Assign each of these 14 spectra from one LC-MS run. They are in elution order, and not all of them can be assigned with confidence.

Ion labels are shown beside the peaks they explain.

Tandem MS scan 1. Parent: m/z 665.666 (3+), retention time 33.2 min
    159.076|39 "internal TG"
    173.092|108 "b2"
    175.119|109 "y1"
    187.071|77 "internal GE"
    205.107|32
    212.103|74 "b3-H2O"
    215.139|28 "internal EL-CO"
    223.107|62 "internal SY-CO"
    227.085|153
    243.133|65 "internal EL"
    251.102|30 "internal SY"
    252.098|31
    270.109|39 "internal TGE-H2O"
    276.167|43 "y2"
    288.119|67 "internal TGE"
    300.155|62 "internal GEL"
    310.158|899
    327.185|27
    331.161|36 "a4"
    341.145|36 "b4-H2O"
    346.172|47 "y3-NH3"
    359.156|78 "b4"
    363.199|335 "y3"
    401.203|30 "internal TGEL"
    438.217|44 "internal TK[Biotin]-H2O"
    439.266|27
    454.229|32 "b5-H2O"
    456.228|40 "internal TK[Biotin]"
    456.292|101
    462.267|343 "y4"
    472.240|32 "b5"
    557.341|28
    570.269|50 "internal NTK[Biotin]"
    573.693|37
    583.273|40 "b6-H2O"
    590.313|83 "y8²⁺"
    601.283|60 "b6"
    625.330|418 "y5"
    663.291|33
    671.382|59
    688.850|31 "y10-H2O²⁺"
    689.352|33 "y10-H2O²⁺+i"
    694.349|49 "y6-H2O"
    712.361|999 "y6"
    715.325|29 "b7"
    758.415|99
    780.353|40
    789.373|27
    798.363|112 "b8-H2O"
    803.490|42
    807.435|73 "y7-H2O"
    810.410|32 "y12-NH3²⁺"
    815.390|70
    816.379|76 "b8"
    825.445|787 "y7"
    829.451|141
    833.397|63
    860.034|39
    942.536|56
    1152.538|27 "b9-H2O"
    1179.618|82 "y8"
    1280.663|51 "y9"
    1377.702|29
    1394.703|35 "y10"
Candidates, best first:
1. ATGELENTK[Biotin]LSYVSTR (90%)
PTMs: biotinylation on K9; Calculated monoisotopic mass: 1993.9779 Da; Protein: Proteasome-associated protein ECM29 homolog (CG8858, Q9V677)

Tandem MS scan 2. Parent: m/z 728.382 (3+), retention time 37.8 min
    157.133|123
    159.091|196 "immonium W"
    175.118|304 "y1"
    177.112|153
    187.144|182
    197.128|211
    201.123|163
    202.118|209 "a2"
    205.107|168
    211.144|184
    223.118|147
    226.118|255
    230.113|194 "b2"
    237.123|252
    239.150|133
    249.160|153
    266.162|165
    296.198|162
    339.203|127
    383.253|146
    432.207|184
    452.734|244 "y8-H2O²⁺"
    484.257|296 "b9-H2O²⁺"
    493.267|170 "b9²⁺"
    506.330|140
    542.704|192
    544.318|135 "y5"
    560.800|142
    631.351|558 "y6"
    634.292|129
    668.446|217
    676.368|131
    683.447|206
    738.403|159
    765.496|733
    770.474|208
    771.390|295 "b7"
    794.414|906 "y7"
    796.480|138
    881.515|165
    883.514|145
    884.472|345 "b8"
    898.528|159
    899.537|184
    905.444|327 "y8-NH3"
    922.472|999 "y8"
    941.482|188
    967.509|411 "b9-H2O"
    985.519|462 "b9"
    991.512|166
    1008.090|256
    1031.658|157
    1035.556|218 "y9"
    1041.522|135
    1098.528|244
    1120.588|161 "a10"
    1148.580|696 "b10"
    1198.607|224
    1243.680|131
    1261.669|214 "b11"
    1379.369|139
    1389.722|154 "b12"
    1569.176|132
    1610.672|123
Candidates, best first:
1. [Carbamidomethyl]-TAWRAAGITYIQYSNIAAR (30%)

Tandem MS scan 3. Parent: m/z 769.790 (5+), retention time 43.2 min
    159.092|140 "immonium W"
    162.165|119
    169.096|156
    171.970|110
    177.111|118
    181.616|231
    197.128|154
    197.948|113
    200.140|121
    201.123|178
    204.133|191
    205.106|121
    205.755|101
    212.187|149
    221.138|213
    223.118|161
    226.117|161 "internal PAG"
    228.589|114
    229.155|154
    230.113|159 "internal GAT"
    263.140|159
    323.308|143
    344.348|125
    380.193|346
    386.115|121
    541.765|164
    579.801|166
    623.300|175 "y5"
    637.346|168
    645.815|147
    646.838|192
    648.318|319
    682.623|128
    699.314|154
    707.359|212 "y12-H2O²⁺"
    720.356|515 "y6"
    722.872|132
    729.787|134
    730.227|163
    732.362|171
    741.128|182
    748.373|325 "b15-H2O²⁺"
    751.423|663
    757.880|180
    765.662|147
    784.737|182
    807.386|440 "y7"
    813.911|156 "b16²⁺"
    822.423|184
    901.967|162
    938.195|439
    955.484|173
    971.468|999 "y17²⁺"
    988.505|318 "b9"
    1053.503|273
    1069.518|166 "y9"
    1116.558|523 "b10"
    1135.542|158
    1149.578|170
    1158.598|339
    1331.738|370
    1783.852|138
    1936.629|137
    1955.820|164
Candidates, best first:
1. AGYGPRWTVQPAGATLLYPGQNNYKAYVSPPEYSK isolated at M+1 (60%)

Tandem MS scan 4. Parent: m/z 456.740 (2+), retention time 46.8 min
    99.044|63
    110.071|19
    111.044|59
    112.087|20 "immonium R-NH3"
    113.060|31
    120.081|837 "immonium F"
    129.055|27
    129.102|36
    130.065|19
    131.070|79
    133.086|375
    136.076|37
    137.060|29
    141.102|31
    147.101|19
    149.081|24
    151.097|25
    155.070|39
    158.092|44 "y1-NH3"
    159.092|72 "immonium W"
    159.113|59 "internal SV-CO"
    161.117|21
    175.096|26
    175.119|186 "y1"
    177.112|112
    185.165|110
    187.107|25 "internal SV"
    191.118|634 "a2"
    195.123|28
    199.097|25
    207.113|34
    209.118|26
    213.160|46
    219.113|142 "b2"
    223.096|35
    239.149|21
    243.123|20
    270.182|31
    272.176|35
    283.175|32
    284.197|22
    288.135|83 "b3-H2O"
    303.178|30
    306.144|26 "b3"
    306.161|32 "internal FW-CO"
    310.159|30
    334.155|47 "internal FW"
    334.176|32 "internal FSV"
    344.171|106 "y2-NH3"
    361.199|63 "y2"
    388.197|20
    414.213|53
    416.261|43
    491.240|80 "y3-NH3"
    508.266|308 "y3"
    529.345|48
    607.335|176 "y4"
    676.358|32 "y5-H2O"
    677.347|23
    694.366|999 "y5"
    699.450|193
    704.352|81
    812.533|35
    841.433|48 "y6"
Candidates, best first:
1. AFSVFWR (99%)
PTMs: none; Calculated monoisotopic mass: 911.4654 Da

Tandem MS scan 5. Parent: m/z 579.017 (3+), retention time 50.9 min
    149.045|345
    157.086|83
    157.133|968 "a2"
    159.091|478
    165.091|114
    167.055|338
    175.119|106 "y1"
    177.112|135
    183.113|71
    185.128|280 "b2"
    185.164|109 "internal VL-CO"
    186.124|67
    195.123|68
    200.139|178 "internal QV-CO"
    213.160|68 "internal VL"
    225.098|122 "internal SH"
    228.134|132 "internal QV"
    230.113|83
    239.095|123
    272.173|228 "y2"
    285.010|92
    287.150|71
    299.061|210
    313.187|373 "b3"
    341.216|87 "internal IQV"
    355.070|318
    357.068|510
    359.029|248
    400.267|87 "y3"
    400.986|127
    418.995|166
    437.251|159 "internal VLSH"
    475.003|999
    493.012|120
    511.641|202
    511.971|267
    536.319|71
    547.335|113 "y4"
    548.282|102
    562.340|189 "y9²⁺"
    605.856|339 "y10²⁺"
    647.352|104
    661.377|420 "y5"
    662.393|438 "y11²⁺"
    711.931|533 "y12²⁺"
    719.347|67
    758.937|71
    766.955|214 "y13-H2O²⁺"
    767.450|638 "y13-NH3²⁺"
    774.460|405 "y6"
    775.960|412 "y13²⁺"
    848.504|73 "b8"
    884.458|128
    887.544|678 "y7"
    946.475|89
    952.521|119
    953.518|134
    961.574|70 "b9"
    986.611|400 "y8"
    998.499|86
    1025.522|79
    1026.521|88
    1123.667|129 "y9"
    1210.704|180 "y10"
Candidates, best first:
1. AIQVLSHVLLNFKPR (99%)
PTMs: none; Calculated monoisotopic mass: 1734.0305 Da

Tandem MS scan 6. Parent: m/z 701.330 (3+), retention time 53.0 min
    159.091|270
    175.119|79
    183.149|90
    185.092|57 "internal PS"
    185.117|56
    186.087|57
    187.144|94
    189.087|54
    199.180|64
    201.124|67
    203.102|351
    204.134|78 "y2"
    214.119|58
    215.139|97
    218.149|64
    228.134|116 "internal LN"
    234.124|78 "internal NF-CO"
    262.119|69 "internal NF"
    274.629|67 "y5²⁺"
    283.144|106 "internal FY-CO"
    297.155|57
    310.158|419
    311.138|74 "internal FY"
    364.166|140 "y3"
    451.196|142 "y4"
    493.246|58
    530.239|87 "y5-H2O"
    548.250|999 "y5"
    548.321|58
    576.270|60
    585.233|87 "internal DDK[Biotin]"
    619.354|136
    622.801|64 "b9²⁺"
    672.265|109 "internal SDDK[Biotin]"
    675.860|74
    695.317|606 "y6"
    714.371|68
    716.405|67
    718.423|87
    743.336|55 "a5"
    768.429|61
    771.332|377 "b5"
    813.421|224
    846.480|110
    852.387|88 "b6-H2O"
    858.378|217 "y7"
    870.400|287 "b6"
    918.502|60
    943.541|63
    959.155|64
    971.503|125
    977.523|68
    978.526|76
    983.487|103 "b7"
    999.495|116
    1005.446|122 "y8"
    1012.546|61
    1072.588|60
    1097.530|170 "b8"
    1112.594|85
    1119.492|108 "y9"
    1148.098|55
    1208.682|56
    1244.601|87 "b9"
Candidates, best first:
1. VSDDK[Biotin]VLNFYFPSC[Carbamidomethyl]GK (80%)

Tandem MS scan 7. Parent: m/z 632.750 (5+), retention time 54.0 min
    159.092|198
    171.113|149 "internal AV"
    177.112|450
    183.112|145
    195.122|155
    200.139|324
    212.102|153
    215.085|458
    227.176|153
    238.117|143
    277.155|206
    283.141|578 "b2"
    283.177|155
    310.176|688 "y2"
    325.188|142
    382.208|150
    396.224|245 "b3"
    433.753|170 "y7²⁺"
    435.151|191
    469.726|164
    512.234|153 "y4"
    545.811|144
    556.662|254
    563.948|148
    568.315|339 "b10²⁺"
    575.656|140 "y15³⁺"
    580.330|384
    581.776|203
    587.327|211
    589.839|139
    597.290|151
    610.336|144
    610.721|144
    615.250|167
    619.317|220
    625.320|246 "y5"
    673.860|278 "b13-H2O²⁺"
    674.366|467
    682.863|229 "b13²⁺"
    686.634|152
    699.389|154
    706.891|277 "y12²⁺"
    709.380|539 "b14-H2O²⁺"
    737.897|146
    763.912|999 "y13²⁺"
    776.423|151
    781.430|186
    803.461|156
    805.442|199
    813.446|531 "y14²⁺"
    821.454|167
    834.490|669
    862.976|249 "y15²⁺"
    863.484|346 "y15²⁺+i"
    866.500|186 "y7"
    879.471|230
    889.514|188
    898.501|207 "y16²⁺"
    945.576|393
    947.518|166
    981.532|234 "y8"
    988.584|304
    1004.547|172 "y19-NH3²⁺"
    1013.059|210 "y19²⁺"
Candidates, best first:
1. [Carbamidomethyl]-PQLQKPAPAFAGTAVVNGVFKDIKLSDYK (70%)

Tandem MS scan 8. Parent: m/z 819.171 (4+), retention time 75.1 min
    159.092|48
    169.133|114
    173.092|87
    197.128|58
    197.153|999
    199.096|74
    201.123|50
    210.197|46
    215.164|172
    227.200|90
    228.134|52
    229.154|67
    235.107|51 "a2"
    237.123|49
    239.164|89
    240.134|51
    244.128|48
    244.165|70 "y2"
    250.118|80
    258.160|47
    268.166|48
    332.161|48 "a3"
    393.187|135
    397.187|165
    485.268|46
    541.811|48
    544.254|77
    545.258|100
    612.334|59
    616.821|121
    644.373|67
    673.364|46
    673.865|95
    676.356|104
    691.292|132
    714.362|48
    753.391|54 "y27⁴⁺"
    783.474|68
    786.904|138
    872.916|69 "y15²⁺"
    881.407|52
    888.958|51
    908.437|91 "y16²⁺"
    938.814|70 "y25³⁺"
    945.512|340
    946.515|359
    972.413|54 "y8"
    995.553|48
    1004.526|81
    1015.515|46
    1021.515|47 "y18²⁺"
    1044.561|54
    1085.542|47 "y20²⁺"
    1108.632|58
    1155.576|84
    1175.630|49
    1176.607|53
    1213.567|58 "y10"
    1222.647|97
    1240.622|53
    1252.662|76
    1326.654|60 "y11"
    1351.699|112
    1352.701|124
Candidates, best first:
1. FDPVNFVRQGALIASAM[Oxidation]ILIQHTDQSC[Carbamidomethyl]PK isolated at M+1 (85%)
PTMs: oxidation on M17 and carbamidomethylation on C27; Calculated monoisotopic mass: 3271.6482 Da; Protein: 26S proteasome non-ATPase regulatory subunit 1 (Rpn2, Q9V3P6)

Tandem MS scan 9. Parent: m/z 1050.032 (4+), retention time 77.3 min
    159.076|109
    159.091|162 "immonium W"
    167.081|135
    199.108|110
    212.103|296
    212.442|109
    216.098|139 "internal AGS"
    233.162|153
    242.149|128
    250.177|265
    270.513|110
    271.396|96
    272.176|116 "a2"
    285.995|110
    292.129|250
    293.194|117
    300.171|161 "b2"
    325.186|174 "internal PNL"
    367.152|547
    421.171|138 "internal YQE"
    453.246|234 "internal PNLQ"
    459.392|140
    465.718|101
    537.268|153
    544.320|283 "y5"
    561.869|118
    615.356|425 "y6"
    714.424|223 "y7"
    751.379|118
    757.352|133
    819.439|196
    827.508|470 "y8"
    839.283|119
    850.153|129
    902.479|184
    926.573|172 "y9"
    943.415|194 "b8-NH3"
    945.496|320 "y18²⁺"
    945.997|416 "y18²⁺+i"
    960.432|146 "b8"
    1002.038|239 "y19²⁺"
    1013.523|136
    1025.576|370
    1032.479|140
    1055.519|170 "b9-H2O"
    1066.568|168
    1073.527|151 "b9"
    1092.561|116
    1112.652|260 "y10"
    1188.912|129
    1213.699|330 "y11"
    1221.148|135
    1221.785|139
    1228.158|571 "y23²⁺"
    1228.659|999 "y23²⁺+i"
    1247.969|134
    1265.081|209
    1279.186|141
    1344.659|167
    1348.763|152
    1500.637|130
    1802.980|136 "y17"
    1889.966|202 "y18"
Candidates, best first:
1. IWNTETNTLYQEFTPNLQLSGSC[Carbamidomethyl]TALTWVLVAGSRPK isolated at M+1 (35%)
2. IWNTETNTLYQEFTPNLQ[Deamidated]LSGSC[Carbamidomethyl]TALTWVLVAGSRPK (35%)
3. IWNTETNTLYQEFTPN[Deamidated]LQLSGSC[Carbamidomethyl]TALTWVLVAGSRPK (10%)
4. IWNTETNTLYQ[Deamidated]EFTPNLQLSGSC[Carbamidomethyl]TALTWVLVAGSRPK (5%)
Protein: RE25260p (CG2396, Q8SXT6)

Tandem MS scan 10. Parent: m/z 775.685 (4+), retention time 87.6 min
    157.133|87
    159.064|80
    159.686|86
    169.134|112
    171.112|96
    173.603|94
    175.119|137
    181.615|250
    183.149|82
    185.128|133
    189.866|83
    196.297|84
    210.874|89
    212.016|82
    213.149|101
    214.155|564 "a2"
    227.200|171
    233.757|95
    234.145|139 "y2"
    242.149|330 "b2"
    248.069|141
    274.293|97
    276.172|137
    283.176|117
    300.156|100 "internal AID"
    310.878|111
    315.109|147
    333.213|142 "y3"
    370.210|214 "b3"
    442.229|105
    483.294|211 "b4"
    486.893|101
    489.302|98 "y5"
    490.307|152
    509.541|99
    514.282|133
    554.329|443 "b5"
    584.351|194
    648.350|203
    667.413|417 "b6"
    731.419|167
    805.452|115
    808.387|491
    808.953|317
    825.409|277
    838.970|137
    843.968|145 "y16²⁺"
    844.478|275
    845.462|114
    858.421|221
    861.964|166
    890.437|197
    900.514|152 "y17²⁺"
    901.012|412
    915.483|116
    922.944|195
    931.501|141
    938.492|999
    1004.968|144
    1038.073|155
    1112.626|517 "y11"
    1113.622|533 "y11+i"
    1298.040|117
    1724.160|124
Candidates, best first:
1. [Carbamidomethyl]-AIQLAISC[Carbamidomethyl]LSSVLAIDFKPNGIEIGVVSK (40%)

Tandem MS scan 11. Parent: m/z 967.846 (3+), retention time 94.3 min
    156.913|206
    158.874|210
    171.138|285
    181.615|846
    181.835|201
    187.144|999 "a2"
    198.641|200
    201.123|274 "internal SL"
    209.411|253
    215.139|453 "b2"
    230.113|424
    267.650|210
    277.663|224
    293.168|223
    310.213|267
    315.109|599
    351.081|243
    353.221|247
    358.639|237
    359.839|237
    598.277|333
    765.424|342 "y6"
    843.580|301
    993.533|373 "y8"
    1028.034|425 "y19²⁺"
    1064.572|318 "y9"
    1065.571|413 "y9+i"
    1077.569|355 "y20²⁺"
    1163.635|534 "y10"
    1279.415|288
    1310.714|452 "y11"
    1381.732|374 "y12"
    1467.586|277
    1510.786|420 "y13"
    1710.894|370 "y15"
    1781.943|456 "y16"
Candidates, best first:
1. TIADFSLVSSVASLEAFVALDTTKYPR (90%)
PTMs: none; Calculated monoisotopic mass: 2900.5171 Da; Protein: RE21095p (GstE6, Q7JZM3)

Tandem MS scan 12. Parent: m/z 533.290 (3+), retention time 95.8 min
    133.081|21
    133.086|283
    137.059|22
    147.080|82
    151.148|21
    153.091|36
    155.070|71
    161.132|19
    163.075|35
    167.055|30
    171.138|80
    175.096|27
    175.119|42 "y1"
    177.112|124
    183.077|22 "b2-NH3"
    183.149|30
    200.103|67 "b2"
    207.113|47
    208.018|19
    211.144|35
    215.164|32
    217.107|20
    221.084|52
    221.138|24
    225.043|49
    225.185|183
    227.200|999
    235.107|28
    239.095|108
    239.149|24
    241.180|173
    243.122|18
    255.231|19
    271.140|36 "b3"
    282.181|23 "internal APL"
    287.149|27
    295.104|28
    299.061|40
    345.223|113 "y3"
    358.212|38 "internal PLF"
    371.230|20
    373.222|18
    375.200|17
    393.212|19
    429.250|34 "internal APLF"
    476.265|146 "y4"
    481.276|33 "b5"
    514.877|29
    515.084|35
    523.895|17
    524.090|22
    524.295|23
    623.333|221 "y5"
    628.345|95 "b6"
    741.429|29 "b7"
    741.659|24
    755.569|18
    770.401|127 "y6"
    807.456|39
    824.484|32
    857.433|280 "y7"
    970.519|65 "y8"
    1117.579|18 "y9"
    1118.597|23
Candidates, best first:
1. AQAPLFISFFMGLR (99%)
PTMs: none; Calculated monoisotopic mass: 1596.8487 Da; Protein: BcDNA.GH02220 (OXA1L, Q9Y171)

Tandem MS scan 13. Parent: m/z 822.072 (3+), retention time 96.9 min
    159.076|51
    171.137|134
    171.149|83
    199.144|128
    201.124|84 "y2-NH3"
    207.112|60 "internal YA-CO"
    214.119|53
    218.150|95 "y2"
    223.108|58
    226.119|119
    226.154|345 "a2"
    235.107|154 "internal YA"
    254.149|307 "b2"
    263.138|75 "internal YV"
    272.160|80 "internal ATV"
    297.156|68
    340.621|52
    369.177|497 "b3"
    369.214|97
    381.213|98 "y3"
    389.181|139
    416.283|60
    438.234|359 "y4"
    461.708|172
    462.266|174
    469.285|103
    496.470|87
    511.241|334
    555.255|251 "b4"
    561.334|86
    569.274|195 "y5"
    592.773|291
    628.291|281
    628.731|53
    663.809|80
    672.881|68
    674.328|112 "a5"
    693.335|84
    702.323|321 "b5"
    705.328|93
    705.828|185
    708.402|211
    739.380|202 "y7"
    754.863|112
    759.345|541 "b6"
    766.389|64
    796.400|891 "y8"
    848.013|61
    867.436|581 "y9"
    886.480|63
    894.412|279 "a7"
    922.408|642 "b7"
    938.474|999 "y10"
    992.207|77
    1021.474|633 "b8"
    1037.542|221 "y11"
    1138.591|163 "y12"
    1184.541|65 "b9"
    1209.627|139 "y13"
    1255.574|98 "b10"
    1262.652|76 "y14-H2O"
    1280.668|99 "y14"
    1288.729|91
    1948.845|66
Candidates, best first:
1. [Carbamidomethyl]-PVDWFGYVYAATVAAGGIMGYAK (65%)

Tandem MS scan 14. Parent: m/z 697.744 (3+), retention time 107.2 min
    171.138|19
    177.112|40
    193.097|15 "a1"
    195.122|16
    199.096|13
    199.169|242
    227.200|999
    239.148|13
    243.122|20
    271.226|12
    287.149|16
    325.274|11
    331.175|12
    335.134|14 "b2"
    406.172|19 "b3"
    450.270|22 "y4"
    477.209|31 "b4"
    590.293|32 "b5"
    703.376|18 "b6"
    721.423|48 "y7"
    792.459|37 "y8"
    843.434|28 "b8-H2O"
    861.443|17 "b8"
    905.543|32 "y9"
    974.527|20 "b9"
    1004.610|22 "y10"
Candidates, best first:
1. [Carbamidomethyl]-YNAALITGILVLAGTIGFVK (75%)

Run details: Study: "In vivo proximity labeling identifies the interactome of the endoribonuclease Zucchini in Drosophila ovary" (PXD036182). The biological source of the sample is Drosophila melanogaster. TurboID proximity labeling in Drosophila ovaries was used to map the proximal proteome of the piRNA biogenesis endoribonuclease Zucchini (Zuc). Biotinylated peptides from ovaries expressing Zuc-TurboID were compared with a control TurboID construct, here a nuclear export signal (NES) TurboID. Sample details: material: ovary; extract: streptavidin-enriched biotinylated peptides. The digest was prepared with trypsin. Instrument: Orbitrap Eclipse (fragmentation by HCD).